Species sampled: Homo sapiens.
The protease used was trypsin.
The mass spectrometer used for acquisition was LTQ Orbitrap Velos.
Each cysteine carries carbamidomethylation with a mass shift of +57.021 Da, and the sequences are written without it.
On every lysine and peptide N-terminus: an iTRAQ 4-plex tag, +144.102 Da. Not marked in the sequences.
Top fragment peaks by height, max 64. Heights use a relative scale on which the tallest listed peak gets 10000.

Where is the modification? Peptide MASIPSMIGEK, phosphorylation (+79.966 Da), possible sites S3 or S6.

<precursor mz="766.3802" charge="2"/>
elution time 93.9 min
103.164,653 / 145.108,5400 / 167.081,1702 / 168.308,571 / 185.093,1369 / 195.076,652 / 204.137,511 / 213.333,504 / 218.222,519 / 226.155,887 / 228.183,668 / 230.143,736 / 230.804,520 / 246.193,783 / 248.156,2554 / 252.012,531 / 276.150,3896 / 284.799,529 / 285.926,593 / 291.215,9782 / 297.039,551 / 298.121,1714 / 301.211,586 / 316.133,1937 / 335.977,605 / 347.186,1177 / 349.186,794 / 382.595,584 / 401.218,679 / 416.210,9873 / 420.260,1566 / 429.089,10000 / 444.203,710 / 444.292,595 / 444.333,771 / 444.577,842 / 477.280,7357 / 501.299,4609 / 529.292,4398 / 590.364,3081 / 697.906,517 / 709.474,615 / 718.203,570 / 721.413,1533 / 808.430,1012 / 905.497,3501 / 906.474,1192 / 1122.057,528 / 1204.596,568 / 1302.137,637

The site turns out to be S3: MAS[Phospho]IPSMIGEK. y6+ at 808.430 and y7+ at 905.497: consistent with S3, not with S6.

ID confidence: 99%
Fragment matches: 145.11 is cleaved tag; 167.08 is int PS-H2O; 185.09 is int PS; 248.16 is a1+; 276.15 is b1+; 291.22 is y1+; 298.12 is int PSM-H2O; 316.13 is int PSM; 347.19 is b2+; 416.21 is b3-H3PO4+; 420.26 is y2+; 477.28 is y3+; 529.29 is b4-H3PO4+; 590.36 is y4+; 721.41 is y5+; 808.43 is y6+; 905.50 is y7+